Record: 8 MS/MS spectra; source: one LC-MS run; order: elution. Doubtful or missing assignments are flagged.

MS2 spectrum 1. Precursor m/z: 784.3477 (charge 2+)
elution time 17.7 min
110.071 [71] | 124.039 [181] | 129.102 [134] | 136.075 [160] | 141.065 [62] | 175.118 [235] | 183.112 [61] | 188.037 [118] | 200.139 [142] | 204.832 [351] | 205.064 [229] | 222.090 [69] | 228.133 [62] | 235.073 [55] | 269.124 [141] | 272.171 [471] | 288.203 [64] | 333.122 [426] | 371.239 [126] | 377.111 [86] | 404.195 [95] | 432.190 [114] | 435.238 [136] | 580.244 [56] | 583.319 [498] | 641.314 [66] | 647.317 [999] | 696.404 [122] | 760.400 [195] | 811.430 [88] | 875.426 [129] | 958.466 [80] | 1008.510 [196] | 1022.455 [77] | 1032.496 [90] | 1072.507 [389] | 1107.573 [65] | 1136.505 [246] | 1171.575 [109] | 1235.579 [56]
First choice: GMQVNM(diox)DIPDM(ox)LR
Assignment confidence: 80%
Also possible: GM(diox)QVNMDIPDM(ox)LR (10%)
What each peak is, taking the likeliest candidate:
110.071 [71] <unknown> | 124.039 [181] <unknown> | 129.102 [134] <unknown> | 136.075 [160] <unknown> | 141.065 [62] <unknown> | 175.118 [235] <y1> | 183.112 [61] <unknown> | 188.037 [118] <unknown> | 200.139 [142] <unknown> | 204.832 [351] <unknown> | 205.064 [229] <unknown> | 222.090 [69] <unknown> | 228.133 [62] <unknown> | 235.073 [55] <unknown> | 269.124 [141] <unknown> | 272.171 [471] <unknown> | 288.203 [64] <y2> | 333.122 [426] <unknown> | 371.239 [126] <y3-CH4SO> | 377.111 [86] <unknown> | 404.195 [95] <unknown> | 432.190 [114] <unknown> | 435.238 [136] <y3> | 580.244 [56] <unknown> | 583.319 [498] <y5-CH4SO> | 641.314 [66] <unknown> | 647.317 [999] <y5> | 696.404 [122] <y6-CH4SO> | 760.400 [195] <y6> | 811.430 [88] <y7-CH4SO> | 875.426 [129] <y7> | 958.466 [80] <unknown> | 1008.510 [196] <unknown> | 1022.455 [77] <unknown> | 1032.496 [90] <unknown> | 1072.507 [389] <unknown> | 1107.573 [65] <unknown> | 1136.505 [246] <unknown> | 1171.575 [109] <unknown> | 1235.579 [56] <unknown>

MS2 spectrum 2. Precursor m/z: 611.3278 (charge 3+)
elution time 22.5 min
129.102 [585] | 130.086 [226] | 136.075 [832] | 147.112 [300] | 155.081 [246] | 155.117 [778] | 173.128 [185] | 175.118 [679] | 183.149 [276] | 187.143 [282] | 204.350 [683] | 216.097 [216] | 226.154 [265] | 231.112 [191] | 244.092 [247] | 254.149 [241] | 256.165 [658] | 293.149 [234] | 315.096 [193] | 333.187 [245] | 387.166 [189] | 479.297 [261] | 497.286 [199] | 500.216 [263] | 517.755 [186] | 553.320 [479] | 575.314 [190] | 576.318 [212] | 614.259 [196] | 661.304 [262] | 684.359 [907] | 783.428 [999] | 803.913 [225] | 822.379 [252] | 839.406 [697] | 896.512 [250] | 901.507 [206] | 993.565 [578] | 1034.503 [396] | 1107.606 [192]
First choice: (+26)-KAPGVMDNPLVMHQLR
Assignment confidence: 85%
Mass error: +1.0 ppm
Residues the ladder does not order: P3-V5, M6-D7, H13-L15
What each peak is:
129.102 [585] <unknown> | 130.086 [226] <unknown> | 136.075 [832] <unknown> | 147.112 [300] <unknown> | 155.081 [246] <internal PG> | 155.117 [778] <b1> | 173.128 [185] <unknown> | 175.118 [679] <y1> | 183.149 [276] <unknown> | 187.143 [282] <unknown> | 204.350 [683] <unknown> | 216.097 [216] <unknown> | 226.154 [265] <b2> | 231.112 [191] <unknown> | 244.092 [247] <unknown> | 254.149 [241] <internal PGV> | 256.165 [658] <unknown> | 293.149 [234] <unknown> | 315.096 [193] <unknown> | 333.187 [245] <unknown> | 387.166 [189] <unknown> | 479.297 [261] <b5> | 497.286 [199] <y8(2+)> | 500.216 [263] <internal PGVMD> | 517.755 [186] <unknown> | 553.320 [479] <y4> | 575.314 [190] <unknown> | 576.318 [212] <unknown> | 614.259 [196] <internal PGVMDN> | 661.304 [262] <unknown> | 684.359 [907] <y5> | 783.428 [999] <y6> | 803.913 [225] <y14(2+)> | 822.379 [252] <b8-NH3> | 839.406 [697] <b8> | 896.512 [250] <y7> | 901.507 [206] <unknown> | 993.565 [578] <y8> | 1034.503 [396] <unknown> | 1107.606 [192] <y9>

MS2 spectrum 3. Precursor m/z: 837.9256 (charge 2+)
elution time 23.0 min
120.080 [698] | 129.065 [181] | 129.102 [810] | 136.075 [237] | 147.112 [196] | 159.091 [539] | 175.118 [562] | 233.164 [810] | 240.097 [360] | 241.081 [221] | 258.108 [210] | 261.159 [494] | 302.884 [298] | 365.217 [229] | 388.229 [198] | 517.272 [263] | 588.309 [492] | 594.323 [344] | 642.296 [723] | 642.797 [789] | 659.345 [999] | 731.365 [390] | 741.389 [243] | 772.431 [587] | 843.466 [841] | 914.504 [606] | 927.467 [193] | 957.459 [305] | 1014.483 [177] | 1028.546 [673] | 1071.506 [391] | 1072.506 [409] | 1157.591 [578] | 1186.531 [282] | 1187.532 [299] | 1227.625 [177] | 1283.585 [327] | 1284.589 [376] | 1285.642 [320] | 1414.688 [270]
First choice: FLEQQ(deam)NAALAAEVNR
Assignment confidence: 95%
Mass error: -0.4 ppm
Residues the ladder does not order: F1-L2, V13-N14
What each peak is:
120.080 [698] <imm(F)> | 129.065 [181] <unknown> | 129.102 [810] <unknown> | 136.075 [237] <unknown> | 147.112 [196] <unknown> | 159.091 [539] <unknown> | 175.118 [562] <y1> | 233.164 [810] <a2> | 240.097 [360] <internal EQ-H2O> | 241.081 [221] <unknown> | 258.108 [210] <internal EQ> | 261.159 [494] <b2> | 302.884 [298] <unknown> | 365.217 [229] <unknown> | 388.229 [198] <y3> | 517.272 [263] <y4> | 588.309 [492] <y5> | 594.323 [344] <unknown> | 642.296 [723] <unknown> | 642.797 [789] <unknown> | 659.345 [999] <y6> | 731.365 [390] <unknown> | 741.389 [243] <unknown> | 772.431 [587] <y7> | 843.466 [841] <y8> | 914.504 [606] <y9> | 927.467 [193] <unknown> | 957.459 [305] <unknown> | 1014.483 [177] <unknown> | 1028.546 [673] <y10> | 1071.506 [391] <unknown> | 1072.506 [409] <unknown> | 1157.591 [578] <y11> | 1186.531 [282] <unknown> | 1187.532 [299] <unknown> | 1227.625 [177] <unknown> | 1283.585 [327] <unknown> | 1284.589 [376] <unknown> | 1285.642 [320] <y12> | 1414.688 [270] <y13>

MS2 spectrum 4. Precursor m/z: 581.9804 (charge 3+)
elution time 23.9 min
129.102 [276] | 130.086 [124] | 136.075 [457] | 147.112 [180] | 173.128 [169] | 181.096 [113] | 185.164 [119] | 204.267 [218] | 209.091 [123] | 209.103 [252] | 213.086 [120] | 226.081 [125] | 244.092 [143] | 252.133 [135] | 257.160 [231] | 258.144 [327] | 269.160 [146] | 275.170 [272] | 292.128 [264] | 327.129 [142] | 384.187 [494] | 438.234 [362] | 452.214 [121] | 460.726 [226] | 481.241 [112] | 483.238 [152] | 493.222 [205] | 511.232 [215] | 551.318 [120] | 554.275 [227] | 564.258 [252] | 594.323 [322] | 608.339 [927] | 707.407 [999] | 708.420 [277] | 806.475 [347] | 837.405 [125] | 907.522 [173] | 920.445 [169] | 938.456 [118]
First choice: (+26)-NKDPLNETVVGLYQK
Assignment confidence: 85%
Mass error: -0.5 ppm
Residues the ladder does not order: N1-K2, N6-E7
What each peak is:
129.102 [276] <y1-H2O> | 130.086 [124] <y1-NH3> | 136.075 [457] <imm(Y)> | 147.112 [180] <y1> | 173.128 [169] <unknown> | 181.096 [113] <unknown> | 185.164 [119] <unknown> | 204.267 [218] <unknown> | 209.091 [123] <unknown> | 209.103 [252] <unknown> | 213.086 [120] <internal DP> | 226.081 [125] <internal NE-H2O> | 244.092 [143] <internal NE> | 252.133 [135] <b2-NH3> | 257.160 [231] <y2-H2O> | 258.144 [327] <y2-NH3> | 269.160 [146] <b2> | 275.170 [272] <y2> | 292.128 [264] <internal YQ> | 327.129 [142] <unknown> | 384.187 [494] <b3> | 438.234 [362] <y3> | 452.214 [121] <unknown> | 460.726 [226] <b8-H2O(2+)> | 481.241 [112] <b4> | 483.238 [152] <unknown> | 493.222 [205] <unknown> | 511.232 [215] <unknown> | 551.318 [120] <y4> | 554.275 [227] <unknown> | 564.258 [252] <unknown> | 594.323 [322] <b5> | 608.339 [927] <y5> | 707.407 [999] <y6> | 708.420 [277] <unknown> | 806.475 [347] <y7> | 837.405 [125] <b7> | 907.522 [173] <y8> | 920.445 [169] <b8-H2O> | 938.456 [118] <b8>

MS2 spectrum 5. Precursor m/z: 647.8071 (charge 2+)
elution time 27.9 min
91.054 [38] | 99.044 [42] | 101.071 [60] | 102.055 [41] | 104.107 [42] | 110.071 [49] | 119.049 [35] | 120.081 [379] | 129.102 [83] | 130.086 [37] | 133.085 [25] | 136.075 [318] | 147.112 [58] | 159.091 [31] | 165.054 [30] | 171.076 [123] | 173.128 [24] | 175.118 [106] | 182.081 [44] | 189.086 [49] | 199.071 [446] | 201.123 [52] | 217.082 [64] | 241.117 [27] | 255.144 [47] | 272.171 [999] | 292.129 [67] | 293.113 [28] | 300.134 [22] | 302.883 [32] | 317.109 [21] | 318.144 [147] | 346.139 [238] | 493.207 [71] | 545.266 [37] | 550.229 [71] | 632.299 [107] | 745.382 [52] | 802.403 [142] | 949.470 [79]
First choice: (+26)-DGFFGLSASDPR
Assignment confidence: 90%
Mass error: +0.5 ppm
Residues the ladder does not order: D1-G2, A8-D10
What each peak is:
91.054 [38] <unknown> | 99.044 [42] <unknown> | 101.071 [60] <unknown> | 102.055 [41] <unknown> | 104.107 [42] <unknown> | 110.071 [49] <unknown> | 119.049 [35] <unknown> | 120.081 [379] <imm(F)> | 129.102 [83] <unknown> | 130.086 [37] <unknown> | 133.085 [25] <unknown> | 136.075 [318] <unknown> | 147.112 [58] <unknown> | 159.091 [31] <unknown> | 165.054 [30] <unknown> | 171.076 [123] <a2> | 173.128 [24] <internal LS-CO> | 175.118 [106] <y1> | 182.081 [44] <unknown> | 189.086 [49] <unknown> | 199.071 [446] <b2> | 201.123 [52] <internal LS> | 217.082 [64] <unknown> | 241.117 [27] <unknown> | 255.144 [47] <y2-NH3> | 272.171 [999] <y2> | 292.129 [67] <unknown> | 293.113 [28] <unknown> | 300.134 [22] <unknown> | 302.883 [32] <unknown> | 317.109 [21] <unknown> | 318.144 [147] <a3> | 346.139 [238] <b3> | 493.207 [71] <b4> | 545.266 [37] <y5> | 550.229 [71] <b5> | 632.299 [107] <y6> | 745.382 [52] <y7> | 802.403 [142] <y8> | 949.470 [79] <y9>

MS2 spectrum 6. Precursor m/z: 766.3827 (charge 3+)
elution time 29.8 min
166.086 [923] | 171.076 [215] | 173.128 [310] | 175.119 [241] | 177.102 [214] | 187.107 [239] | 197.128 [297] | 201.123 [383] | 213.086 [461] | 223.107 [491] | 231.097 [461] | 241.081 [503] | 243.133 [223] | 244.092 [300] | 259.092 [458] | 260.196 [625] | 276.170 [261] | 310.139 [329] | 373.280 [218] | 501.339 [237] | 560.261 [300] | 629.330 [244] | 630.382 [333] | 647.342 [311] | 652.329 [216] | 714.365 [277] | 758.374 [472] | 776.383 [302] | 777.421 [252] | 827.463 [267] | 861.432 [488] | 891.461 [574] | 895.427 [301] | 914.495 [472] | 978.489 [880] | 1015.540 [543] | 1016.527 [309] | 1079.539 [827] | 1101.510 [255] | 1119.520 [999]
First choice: (ac)-SEFKLELDDVTSNM(ox)EQIIK
Assignment confidence: 90%
Mass error: +5.1 ppm
Residues the ladder does not order: S1-E2, F3-L5, L7-D9, I18-K19
What each peak is:
166.086 [923] <unknown> | 171.076 [215] <unknown> | 173.128 [310] <internal VT-CO> | 175.119 [241] <unknown> | 177.102 [214] <unknown> | 187.107 [239] <unknown> | 197.128 [297] <unknown> | 201.123 [383] <internal VT> | 213.086 [461] <unknown> | 223.107 [491] <unknown> | 231.097 [461] <a2> | 241.081 [503] <b2-H2O> | 243.133 [223] <internal LE> | 244.092 [300] <unknown> | 259.092 [458] <b2> | 260.196 [625] <y2> | 276.170 [261] <internal FK> | 310.139 [329] <unknown> | 373.280 [218] <y3> | 501.339 [237] <y4> | 560.261 [300] <b9(2+)> | 629.330 [244] <b5-H2O> | 630.382 [333] <y5> | 647.342 [311] <b5> | 652.329 [216] <unknown> | 714.365 [277] <unknown> | 758.374 [472] <b6-H2O> | 776.383 [302] <b6> | 777.421 [252] <y6> | 827.463 [267] <y7-CH4SO> | 861.432 [488] <unknown> | 891.461 [574] <y7> | 895.427 [301] <unknown> | 914.495 [472] <y8-CH4SO> | 978.489 [880] <y8> | 1015.540 [543] <y9-CH4SO> | 1016.527 [309] <unknown> | 1079.539 [827] <y9> | 1101.510 [255] <b9-H2O> | 1119.520 [999] <b9>

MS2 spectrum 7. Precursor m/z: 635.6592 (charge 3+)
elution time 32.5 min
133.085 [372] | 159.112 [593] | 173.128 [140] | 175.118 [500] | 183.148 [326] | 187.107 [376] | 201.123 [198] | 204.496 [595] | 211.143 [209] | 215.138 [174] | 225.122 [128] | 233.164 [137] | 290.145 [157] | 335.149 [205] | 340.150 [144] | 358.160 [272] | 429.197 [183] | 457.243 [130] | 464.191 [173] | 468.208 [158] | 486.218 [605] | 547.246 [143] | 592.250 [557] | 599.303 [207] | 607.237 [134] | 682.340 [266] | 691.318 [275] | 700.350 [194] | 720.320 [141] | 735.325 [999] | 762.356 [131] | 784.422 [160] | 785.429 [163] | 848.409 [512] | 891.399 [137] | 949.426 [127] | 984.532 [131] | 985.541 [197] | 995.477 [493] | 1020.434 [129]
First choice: (ac)-LSDAGITPLFLTSQEDR
Assignment confidence: 85%
Mass error: +1.6 ppm
Residues the ladder does not order: L1-D3, P8-L9, T12-S13, Q14-E15
What each peak is:
133.085 [372] <unknown> | 159.112 [593] <unknown> | 173.128 [140] <unknown> | 175.118 [500] <y1> | 183.148 [326] <internal PL-CO> | 187.107 [376] <unknown> | 201.123 [198] <unknown> | 204.496 [595] <unknown> | 211.143 [209] <internal PL> | 215.138 [174] <a2> | 225.122 [128] <b2-H2O> | 233.164 [137] <unknown> | 290.145 [157] <y2> | 335.149 [205] <unknown> | 340.150 [144] <b3-H2O> | 358.160 [272] <b3> | 429.197 [183] <b4> | 457.243 [130] <unknown> | 464.191 [173] <unknown> | 468.208 [158] <b5-H2O> | 486.218 [605] <b5> | 547.246 [143] <y4> | 592.250 [557] <unknown> | 599.303 [207] <b6> | 607.237 [134] <unknown> | 682.340 [266] <b7-H2O> | 691.318 [275] <unknown> | 700.350 [194] <b7> | 720.320 [141] <unknown> | 735.325 [999] <y6> | 762.356 [131] <unknown> | 784.422 [160] <unknown> | 785.429 [163] <unknown> | 848.409 [512] <y7> | 891.399 [137] <unknown> | 949.426 [127] <unknown> | 984.532 [131] <unknown> | 985.541 [197] <unknown> | 995.477 [493] <y8> | 1020.434 [129] <unknown>

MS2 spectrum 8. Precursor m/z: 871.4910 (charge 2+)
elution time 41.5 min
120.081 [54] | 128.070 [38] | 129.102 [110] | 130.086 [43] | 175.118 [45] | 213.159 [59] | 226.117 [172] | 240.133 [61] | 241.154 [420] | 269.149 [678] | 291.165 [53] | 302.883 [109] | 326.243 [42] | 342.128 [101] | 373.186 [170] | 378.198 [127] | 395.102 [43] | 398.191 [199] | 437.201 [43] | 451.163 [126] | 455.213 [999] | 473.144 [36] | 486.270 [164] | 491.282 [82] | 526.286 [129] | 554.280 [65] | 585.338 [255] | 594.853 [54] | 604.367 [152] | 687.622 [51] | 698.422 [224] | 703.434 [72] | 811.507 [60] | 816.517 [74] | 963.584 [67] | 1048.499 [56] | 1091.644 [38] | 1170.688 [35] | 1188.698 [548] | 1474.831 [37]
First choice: (+26)-IEEGVPQFLVLISSGK
Assignment confidence: 85%
Mass error: +0.7 ppm
Residues the ladder does not order: I1-E2, S14-K16
What each peak is:
120.081 [54] <imm(F)> | 128.070 [38] <unknown> | 129.102 [110] <y1-H2O> | 130.086 [43] <y1-NH3> | 175.118 [45] <unknown> | 213.159 [59] <internal LV> | 226.117 [172] <internal PQ> | 240.133 [61] <unknown> | 241.154 [420] <a2> | 269.149 [678] <b2> | 291.165 [53] <y3> | 302.883 [109] <unknown> | 326.243 [42] <internal LVL> | 342.128 [101] <unknown> | 373.186 [170] <internal PQF> | 378.198 [127] <y4> | 395.102 [43] <unknown> | 398.191 [199] <b3> | 437.201 [43] <b4-H2O> | 451.163 [126] <unknown> | 455.213 [999] <b4> | 473.144 [36] <unknown> | 486.270 [164] <internal PQFL> | 491.282 [82] <y5> | 526.286 [129] <a5> | 554.280 [65] <b5> | 585.338 [255] <internal PQFLV> | 594.853 [54] <y11(2+)> | 604.367 [152] <y6> | 687.622 [51] <unknown> | 698.422 [224] <internal PQFLVL> | 703.434 [72] <y7> | 811.507 [60] <unknown> | 816.517 [74] <y8> | 963.584 [67] <y9> | 1048.499 [56] <unknown> | 1091.644 [38] <y10> | 1170.688 [35] <y11-H2O> | 1188.698 [548] <y11> | 1474.831 [37] <unknown>

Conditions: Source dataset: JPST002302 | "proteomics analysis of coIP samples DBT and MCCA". This sample is of Mus musculus origin. Recorded for this sample: genotype: wild type; treatment: anti-MCCA antibody pull-down. Enzyme used for proteolysis: trypsin. How were the spectra acquired? On Q Exactive, using HCD.